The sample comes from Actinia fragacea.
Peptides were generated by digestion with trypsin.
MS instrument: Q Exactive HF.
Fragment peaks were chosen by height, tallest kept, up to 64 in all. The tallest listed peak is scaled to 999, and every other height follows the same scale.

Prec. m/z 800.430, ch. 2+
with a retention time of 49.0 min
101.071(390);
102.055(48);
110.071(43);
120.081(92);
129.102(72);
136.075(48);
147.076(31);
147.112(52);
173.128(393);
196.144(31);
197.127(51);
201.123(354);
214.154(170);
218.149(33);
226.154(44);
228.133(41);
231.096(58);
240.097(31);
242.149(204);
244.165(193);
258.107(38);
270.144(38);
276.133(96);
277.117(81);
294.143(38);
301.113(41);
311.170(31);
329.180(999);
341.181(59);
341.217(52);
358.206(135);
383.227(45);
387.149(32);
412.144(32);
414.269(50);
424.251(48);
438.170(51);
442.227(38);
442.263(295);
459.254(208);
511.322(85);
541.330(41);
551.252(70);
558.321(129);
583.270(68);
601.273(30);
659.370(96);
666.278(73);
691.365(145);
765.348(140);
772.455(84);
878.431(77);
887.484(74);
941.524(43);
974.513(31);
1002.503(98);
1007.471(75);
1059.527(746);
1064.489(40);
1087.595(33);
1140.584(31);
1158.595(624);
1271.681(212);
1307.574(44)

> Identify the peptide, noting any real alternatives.
SIQIVGDDLTVTNPK, secure, 99%

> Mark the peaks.
101.071	imm(Q)
129.102	y_1-H2O
147.112	y_1
173.128	a_2
201.123	b_2
214.154	int(IQ-CO)
226.154	y_2-H2O
242.149	int(IQ)
244.165	y_2
311.170	b_3-H2O
329.180	b_3
341.181	y_3-NH3
341.217	int(QIV)
358.206	y_3
387.149	int(VGDD)
414.269	a_4
424.251	b_4-H2O
442.227	y_4-NH3
442.263	b_4
459.254	y_4
541.330	b_5
558.321	y_5
659.370	y_6
691.365	y_13-H2O++
772.455	y_7
887.484	y_8
1002.503	y_9
1059.527	y_10
1140.584	y_11-H2O
1158.595	y_11
1271.681	y_12